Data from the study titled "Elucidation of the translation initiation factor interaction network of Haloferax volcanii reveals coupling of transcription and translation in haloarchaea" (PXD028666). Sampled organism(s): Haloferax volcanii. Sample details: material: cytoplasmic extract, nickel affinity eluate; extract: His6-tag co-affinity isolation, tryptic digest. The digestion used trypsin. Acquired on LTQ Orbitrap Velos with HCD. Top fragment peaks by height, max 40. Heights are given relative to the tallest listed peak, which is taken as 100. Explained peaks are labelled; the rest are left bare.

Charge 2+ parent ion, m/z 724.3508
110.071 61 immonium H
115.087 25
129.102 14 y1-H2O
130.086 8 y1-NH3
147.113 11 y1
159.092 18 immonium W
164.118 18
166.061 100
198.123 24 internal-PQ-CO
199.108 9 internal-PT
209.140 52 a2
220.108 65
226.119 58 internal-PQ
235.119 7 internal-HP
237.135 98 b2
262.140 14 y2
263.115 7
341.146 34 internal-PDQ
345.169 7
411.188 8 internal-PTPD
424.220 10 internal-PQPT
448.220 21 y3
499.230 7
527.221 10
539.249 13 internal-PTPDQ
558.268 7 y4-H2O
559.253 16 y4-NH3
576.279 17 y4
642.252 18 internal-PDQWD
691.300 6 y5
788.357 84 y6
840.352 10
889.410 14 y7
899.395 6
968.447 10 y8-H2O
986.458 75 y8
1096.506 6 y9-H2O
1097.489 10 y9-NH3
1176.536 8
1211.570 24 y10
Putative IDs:
  VHPQPTPDQWDK [confident, 99%]
Formula: C65H94N18O20
Calculated mass: 1446.6892 Da
Precursor error: -1.5 ppm
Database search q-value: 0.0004
Taxon: Haloferax volcanii
Neutral mass: 1446.687 Da
Order not fixed by the main ion series: V1-H2, P3-Q4